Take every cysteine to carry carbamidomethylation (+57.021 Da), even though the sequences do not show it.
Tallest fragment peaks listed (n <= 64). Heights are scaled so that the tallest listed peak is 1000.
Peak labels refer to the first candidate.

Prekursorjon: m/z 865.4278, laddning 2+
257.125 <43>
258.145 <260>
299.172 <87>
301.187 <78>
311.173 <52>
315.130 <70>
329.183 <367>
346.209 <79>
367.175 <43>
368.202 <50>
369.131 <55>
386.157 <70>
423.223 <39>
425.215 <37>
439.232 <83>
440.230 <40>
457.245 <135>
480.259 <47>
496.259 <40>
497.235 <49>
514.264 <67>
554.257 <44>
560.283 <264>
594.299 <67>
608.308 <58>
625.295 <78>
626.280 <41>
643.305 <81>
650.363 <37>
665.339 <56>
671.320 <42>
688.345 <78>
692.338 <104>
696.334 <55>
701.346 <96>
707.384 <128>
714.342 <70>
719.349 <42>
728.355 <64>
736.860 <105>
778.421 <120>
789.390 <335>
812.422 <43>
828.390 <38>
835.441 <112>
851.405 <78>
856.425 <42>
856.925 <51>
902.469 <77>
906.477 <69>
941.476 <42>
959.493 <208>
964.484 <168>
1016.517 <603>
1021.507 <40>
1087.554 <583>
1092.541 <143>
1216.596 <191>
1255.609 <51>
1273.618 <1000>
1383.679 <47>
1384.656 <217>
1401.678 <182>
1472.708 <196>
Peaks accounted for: 257.125 AQG internal, 258.145 b3, 299.172 VAQ internal, 301.187 a4, 311.173 b4-H2O, 315.130 QGE internal, 329.183 b4, 367.175 TQH internal, 423.223 y4, 439.232 b5-H2O, 457.245 b5, 480.259 ITQH internal, 497.235 b6-NH3, 514.264 b6, 560.283 y5, 625.295 b7-H2O, 626.280 b7-NH3, 643.305 b7, 671.320 y6-NH3, 688.345 y6, 692.338 y14-H2O++, 696.334 b8-H2O, 701.346 y14++, 714.342 b8, 728.355 y15-NH3++, 736.860 y15++, 789.390 y7, 828.390 b10, 856.425 precursor-H2O++, 856.925 precursor-NH3++, 902.469 y8, 941.476 b11, 959.493 y9, 1016.517 y10, 1087.554 y11, 1216.596 y12, 1255.609 y13-H2O, 1273.618 y13, 1383.679 y14-H2O, 1384.656 y14-NH3, 1401.678 y14, 1472.708 y15
Best match: ASVAQGEAGGITQHIGAY 99%
Modifications: none; Formula: C74H116N22O26; Calculated mass: 1728.8431 Da; Explained intensity: 80%; Protein match: Translation initiation factor IF-2 (infB, Q1DAM6); Location: 595-612; Protein's organism: Myxococcus xanthus; Measured neutral mass: 1728.841 Da; Cleavage: one end was not made by the enzyme; Residues whose order the peaks leave open: A1-V3, I15-Y18

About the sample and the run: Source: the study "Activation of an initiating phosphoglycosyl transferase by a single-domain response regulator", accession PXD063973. The origin of the sample is Myxococcus xanthus DK 1622. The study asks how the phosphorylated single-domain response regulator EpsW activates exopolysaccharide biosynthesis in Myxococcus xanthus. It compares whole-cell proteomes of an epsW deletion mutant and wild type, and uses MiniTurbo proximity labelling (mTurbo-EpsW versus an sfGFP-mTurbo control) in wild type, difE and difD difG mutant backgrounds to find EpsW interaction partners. Experimental condition: strain: DK1622 background; material: cells. Digested with trypsin. Fragmentation by HCD; spectra measured on Orbitrap Exploris 480.